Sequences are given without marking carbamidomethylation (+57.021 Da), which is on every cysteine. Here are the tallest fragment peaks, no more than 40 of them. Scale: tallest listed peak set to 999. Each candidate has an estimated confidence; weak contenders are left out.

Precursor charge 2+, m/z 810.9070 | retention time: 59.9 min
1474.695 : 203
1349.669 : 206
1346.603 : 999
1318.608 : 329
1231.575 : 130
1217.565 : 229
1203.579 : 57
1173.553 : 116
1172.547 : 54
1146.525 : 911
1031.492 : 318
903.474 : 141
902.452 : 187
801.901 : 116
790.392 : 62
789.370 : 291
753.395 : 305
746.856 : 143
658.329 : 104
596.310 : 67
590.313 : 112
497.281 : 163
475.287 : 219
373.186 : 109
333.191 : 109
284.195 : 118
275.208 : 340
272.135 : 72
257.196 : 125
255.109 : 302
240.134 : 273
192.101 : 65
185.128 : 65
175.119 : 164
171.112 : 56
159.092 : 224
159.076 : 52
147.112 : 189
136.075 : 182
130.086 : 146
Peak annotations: 130.086 = y1-NH3, 147.112 = y1, 255.109 = b2-NH3, 257.196 = y2-H2O, 272.135 = b2, 275.208 = y2, 475.287 = y4, 590.313 = y5, 658.329 = b6, 753.395 = y13(2+), 789.370 = b7, 801.901 = prec-H2O(2+), 902.452 = b8, 1031.492 = b9, 1146.525 = b10, 1217.565 = b11, 1318.608 = a12, 1346.603 = b12, 1349.669 = y12, 1474.695 = b13
Sequences that fit:
- DRPAFAMIEDAEKK	0.99
Modified residues: none | Elemental formula: C70H113N19O23S | Calculated mass: 1619.7977 Da | Matched intensity: 71% | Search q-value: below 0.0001 | From protein: Cysteine synthase (KK1_018812, A0A151TB03) | Residues the ladder does not order: P3-A6

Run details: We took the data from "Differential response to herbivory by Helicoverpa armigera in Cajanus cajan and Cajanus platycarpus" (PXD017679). Organism(s): Cajanus cajan. Conditions of this sample: material: leaf. Digestion: trypsin. Source instrument: Q Exactive HF.